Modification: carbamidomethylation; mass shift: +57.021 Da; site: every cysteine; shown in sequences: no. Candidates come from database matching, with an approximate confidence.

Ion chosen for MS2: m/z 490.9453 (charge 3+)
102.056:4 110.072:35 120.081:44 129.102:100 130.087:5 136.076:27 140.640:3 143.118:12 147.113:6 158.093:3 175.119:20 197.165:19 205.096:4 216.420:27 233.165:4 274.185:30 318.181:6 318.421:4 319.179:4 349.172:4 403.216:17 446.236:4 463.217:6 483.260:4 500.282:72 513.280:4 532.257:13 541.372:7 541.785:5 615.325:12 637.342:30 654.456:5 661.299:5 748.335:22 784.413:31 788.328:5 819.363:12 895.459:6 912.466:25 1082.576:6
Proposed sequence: KIFGIQFHPEVR [99%]
Formula: C70H107N19O16 | Calculated monoisotopic mass: 1469.8143 Da | Precursor mass error: -0.2 ppm | Matched intensity: 52% | Backbone bonds with an ion: 9 of 11 | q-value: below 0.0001 | From protein: GMP synthase [glutamine-hydrolyzing] (guaA, Q8DU81) | Organism: Streptococcus mutans | Measured neutral mass: 1469.814 Da | Order taken from the database: K1-I2, P9-E10
Fragment matches:
102.056 immonium E
110.072 immonium H
120.081 immonium F
158.093 y1-17
175.119 y1
205.096 internal FG
274.185 y2
318.181 internal IFG
319.179 y5^2
446.236 internal FGIQ
483.260 y4-17
500.282 y4
513.280 y8^2
541.785 y9^2
615.325 y10^2
637.342 y5
784.413 y6
912.466 y7
1082.576 y9

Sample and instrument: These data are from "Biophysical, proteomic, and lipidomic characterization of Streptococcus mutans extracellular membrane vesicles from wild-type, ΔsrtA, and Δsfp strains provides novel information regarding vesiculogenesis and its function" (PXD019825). Species sampled: Streptococcus mutans serotype C. Sample details: material: cytoplasmic membrane; medium: Terleckyj defined medium; genotype: sfp deletion. The proteins underwent trypsin digestion. Spectra were acquired on Q Exactive HF.